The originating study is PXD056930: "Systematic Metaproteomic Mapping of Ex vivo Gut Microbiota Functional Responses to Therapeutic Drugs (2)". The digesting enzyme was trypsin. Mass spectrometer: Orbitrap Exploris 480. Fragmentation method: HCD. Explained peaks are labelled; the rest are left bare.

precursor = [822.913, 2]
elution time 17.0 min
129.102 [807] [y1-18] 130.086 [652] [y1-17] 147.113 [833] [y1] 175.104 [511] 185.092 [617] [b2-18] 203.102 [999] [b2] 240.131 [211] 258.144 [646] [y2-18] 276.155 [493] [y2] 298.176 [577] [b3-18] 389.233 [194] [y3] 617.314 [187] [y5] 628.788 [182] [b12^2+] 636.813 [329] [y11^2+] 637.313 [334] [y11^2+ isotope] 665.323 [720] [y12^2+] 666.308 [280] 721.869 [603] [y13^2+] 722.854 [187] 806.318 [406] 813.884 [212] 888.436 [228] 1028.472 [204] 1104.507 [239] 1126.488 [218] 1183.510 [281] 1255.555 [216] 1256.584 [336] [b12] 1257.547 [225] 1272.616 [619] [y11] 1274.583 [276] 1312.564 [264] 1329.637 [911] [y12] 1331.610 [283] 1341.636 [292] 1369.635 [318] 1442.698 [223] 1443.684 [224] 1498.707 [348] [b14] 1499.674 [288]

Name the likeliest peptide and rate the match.
TTLGPATDRDNNLEK (almost certain)

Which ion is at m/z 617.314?
The peak at m/z 617.314 is y5: the last 5 residues (NNLEK), charge 1+.

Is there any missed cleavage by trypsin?
1; cleavage was missed after R9.

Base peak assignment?
m/z 203.102 is identified as b2, representing the first 2 residues (TT), charge 1+.

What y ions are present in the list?
y1, y2, y3, y5, y11, y12 and y13.